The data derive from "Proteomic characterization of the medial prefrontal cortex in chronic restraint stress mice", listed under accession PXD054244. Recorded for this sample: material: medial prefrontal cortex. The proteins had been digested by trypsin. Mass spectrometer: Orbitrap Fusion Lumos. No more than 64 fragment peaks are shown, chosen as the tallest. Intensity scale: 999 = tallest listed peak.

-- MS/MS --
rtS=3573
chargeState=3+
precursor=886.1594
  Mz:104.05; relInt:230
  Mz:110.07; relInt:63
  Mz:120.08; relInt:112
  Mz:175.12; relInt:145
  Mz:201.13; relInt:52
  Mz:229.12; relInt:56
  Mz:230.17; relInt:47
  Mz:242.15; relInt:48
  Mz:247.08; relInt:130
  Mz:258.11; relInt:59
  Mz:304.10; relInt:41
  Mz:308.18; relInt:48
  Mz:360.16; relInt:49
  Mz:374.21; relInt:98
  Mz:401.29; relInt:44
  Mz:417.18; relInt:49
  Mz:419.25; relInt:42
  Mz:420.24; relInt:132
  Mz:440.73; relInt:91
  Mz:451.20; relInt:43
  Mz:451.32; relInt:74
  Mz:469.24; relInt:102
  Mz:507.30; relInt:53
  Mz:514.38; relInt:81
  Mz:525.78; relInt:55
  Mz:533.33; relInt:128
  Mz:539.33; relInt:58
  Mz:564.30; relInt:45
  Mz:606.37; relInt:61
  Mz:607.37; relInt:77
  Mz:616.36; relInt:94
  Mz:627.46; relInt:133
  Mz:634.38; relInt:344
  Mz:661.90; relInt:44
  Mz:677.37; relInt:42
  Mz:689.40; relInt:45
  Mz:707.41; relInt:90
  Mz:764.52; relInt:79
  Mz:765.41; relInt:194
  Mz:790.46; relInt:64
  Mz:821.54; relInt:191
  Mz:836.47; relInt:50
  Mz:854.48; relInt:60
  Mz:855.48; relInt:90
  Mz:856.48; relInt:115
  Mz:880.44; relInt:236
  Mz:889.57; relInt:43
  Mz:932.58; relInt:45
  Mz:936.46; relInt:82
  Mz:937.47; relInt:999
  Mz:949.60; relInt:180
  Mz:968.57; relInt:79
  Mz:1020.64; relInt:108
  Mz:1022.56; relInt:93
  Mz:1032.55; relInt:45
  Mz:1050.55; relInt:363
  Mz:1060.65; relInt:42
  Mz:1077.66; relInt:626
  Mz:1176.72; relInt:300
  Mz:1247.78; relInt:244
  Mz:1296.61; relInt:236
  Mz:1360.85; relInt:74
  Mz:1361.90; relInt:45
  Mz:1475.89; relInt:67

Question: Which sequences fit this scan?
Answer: [+304.2071]-DLTMDGLMDLAVGAQGHLLLLR, probability 0.99

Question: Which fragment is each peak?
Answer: 175.12: y1; 401.29: y3; 514.38: y4; 627.46: y5; 764.52: y6; 821.54: y7; 949.60: y8; 1020.64: y9; 1077.66: y10; 539.33: y10 2+; 1176.72: y11; 1247.78: y12; 1360.85: y13; 1475.89: y14; 420.24: b1; 533.33: b2; 634.38: b3; 765.41: b4; 880.44: b5; 937.47: b6; 1050.55: b7; 1296.61: b9; 932.58: y8-NH3; 616.36: b3-H2O; 1032.55: b7-H2O; 606.37: a3; 1022.56: a7; 201.13: internal-DL-CO; 229.12: internal-DL; 247.08: internal-MD; 304.10: internal-MDG; 308.18: internal-GHL; 360.16: internal-LMD; 417.18: internal-MDGL; 104.05: immonium M; 110.07: immonium H

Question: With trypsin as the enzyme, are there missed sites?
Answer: None were missed.

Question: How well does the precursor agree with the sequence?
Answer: Since the calculated m/z is 886.1544, the error works out to +5.7 ppm.